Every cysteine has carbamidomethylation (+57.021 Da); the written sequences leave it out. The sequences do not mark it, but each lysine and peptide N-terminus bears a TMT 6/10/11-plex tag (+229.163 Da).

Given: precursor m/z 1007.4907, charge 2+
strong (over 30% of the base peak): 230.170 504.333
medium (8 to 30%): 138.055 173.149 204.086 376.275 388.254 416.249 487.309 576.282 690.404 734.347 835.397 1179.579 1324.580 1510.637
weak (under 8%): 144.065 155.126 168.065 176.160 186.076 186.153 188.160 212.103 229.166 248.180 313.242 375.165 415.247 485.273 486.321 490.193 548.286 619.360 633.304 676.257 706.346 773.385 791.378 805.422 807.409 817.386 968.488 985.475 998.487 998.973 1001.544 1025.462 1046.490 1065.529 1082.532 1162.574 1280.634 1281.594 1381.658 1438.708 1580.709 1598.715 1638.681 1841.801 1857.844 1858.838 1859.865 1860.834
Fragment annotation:
- 212.103: int. PN
- 230.170: whole tag
- 375.165: int. PNY
- 376.275: y1
- 388.254: a1
- 416.249: b1
- 486.321: y2-H2O
- 487.309: y2-NH3
- 490.193: int. PNYD
- 504.333: y2
- 548.286: a2
- 576.282: b2
- 619.360: y3
- 633.304: b3
- 676.257: int. PNYDAD
- 690.404: y4
- 734.347: b4
- 805.422: y5
- 817.386: b5-H2O
- 835.397: b5
- 968.488: y6
- 998.487: precursor-H2O^2
- 998.973: precursor-NH3^2
- 1046.490: b7
- 1082.532: y7
- 1179.579: y8
- 1280.634: y9
- 1324.580: b9
- 1381.658: y10
- 1438.708: y11
- 1510.637: b11
- 1580.709: y12-H2O
- 1598.715: y12
- 1638.681: b12
Sequence: WCGTTPNYDADQK
Confidence in the match: 99%
Alternative assignments: none in contention
Mods: only the fixed ones; Error: +0.0 ppm; Backbone bonds with an ion: 12 of 12

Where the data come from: The sample was sourced from Canis lupus familiaris. The sample was digested using trypsin. Tandem mass spectra were obtained on Q Exactive Plus.